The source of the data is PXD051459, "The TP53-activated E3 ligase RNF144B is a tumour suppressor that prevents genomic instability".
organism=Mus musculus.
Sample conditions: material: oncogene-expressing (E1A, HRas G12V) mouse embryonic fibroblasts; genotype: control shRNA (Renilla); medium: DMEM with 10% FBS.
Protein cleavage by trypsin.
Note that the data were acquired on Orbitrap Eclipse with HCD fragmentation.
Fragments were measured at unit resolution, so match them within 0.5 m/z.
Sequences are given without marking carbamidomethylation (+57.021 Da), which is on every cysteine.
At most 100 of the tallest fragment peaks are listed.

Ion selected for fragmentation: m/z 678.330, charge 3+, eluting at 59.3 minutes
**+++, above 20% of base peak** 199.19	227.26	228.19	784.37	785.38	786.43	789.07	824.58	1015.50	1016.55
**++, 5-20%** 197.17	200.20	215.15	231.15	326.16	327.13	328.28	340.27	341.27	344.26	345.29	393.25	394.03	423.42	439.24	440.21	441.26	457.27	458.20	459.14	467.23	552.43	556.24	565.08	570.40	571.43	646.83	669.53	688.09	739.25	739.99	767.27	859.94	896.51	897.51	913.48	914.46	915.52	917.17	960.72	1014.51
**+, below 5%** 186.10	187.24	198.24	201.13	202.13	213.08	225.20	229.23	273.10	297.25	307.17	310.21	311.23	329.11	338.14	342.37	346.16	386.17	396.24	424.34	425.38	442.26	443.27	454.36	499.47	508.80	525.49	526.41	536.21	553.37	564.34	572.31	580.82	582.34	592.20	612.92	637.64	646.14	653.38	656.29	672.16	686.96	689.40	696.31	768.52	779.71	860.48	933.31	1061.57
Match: ISNAAVSVN[Deamidated]DHSALAQFCK
Estimated confidence: fairly high
Next best: -
Intensity explained: 14%; Backbone bonds with an ion: 9 of 18; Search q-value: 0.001; From protein: Trifunctional purine biosynthetic protein adenosine-3 (Gart, Q64737); Position in protein: 45-63; Order not fixed by the main ion series: S2-A4, S7-N9, H11-L14, Q16-F17, C18-K19
Fragment ions:
  307.17 y2
  386.17 b4
  393.25 y10 3+
  439.24 b5-H2O
  440.21 b5-NH3
  457.27 b5
  556.24 b6
  582.34 y4
  653.38 y5
  739.25 y13 2+
  789.07 y14 2+
  824.58 y15 2+
  960.72 y18 2+
  1061.57 y9